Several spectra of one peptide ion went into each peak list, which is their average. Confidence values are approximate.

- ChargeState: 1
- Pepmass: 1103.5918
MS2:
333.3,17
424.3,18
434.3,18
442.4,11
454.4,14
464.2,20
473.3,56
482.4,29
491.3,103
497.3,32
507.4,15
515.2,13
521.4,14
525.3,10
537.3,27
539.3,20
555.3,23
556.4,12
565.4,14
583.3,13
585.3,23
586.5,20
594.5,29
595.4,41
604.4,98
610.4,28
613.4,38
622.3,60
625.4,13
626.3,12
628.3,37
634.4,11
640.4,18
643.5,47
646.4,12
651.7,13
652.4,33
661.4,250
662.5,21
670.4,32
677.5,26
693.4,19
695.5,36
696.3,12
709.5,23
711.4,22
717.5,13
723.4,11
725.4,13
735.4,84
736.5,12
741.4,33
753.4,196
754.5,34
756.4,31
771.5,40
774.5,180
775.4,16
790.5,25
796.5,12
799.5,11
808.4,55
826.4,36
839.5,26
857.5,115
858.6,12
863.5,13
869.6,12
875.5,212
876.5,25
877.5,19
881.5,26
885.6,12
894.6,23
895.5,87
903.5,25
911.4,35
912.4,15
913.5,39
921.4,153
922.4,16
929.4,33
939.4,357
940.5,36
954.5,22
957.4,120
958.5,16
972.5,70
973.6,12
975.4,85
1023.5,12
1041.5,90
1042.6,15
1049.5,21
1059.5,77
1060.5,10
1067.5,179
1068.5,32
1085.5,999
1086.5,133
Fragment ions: y4 (491.3) | y5 +L (604.4) | y6 +G (661.4) | y7 +L (774.5) | y8 +T (875.5) | b9 (957.4) | y8-H2O (857.5) | b6-H2O (595.4) | b7-H2O (652.4) | b8-H2O (753.4) | b9-H2O (939.4) | precursor-H2O (1085.5) | y6 M+1 (662.5) | b8-H2O M+1 (754.5) | y7 M+1 (775.4) | y8-H2O M+1 (858.6) | y8 M+1 (876.5) | b9-H2O M+1 (940.5) | b9 M+1 (958.5)
Peptide matches:
  MPTLGLGTWK: 0.99
PTMs: none
Formula: C51H82N12O13S
Theoretical neutral mass: 1102.5845 Da
Protein match: Aldo-keto reductase family 1 member B1 (Akr1b1, P07943)
Species: Rattus norvegicus

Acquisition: Sample: Rattus norvegicus. Fragmented using CID. Low-resolution MS/MS; allow 0.5 m/z on fragment masses.